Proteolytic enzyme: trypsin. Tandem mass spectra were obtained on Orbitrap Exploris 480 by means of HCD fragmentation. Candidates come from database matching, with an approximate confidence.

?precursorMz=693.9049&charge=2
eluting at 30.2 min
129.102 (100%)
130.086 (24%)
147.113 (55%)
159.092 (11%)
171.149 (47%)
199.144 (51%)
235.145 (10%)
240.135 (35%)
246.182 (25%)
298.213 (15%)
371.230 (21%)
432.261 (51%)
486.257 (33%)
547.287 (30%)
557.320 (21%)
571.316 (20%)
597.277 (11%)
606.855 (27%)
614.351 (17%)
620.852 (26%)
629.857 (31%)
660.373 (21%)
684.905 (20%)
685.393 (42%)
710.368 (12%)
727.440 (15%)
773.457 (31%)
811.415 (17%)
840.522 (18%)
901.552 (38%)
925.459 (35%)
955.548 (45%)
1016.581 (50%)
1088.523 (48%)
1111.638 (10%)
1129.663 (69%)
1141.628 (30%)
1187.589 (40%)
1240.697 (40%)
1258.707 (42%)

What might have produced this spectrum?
{"KEIDKLIDWVK": "99%"}

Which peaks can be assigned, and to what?
mz,ion
129.10,y1-H2O
130.09,y1-NH3
147.11,y1
159.09,Imm-W
240.14,b2-H2O
246.18,y2
371.23,b3
432.26,y3
486.26,b4
547.29,y4
571.32,b9(2+)
614.35,b5
620.85,b10(2+)
629.86,y10(2+)
660.37,y5
684.91,prec-H2O(2+)
685.39,prec-NH3(2+)
727.44,b6
773.46,y6
840.52,b7
901.55,y7
955.55,b8
1016.58,y8
1129.66,y9
1141.63,b9
1240.70,b10
1258.71,y10
Probably mixed in: VVVYNTLQMYR (2+), giving b2 199.14, b3 298.21, y5 710.37, y6 811.42, y7 925.46, y8 1088.52, y9 1187.59